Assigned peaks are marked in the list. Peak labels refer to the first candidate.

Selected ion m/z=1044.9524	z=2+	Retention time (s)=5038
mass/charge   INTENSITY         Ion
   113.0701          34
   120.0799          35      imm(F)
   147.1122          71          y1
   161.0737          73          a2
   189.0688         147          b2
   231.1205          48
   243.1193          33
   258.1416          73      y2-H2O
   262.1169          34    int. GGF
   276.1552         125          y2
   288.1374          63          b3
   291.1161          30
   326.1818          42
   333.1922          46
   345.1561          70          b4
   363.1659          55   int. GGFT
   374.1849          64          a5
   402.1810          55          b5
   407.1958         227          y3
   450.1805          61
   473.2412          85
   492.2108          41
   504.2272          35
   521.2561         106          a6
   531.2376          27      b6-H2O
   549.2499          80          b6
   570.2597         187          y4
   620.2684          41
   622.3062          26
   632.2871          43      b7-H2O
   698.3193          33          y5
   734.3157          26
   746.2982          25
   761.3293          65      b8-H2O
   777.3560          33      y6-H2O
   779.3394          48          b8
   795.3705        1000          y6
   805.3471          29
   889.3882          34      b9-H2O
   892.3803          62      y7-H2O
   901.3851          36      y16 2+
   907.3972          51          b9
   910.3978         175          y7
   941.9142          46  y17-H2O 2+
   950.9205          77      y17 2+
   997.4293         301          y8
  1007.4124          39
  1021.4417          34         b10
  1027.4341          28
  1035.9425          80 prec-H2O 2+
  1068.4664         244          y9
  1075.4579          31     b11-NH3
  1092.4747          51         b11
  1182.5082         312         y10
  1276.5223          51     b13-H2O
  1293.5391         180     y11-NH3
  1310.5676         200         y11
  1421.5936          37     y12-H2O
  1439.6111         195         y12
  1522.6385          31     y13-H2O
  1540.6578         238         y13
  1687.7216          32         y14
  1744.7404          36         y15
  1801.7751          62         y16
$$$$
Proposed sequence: GMVGGFTEQNASDPQYMEK 99%
Share of listed intensity explained: 89% | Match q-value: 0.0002 | Protein: Cysteine protease inhibitor (CPI, L0HAX6) | Protein positions: 21-39 | Peptide ends: one end was not made by the enzyme

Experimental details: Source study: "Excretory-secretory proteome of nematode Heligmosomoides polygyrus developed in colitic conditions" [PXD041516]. The sample was sourced from Heligmosomoides polygyrus bakeri. Recorded for this sample: material: excretory-secretory products; time: L4 stage (6 days post infection). Digestion was done with trypsin. MS used: LTQ Orbitrap Elite.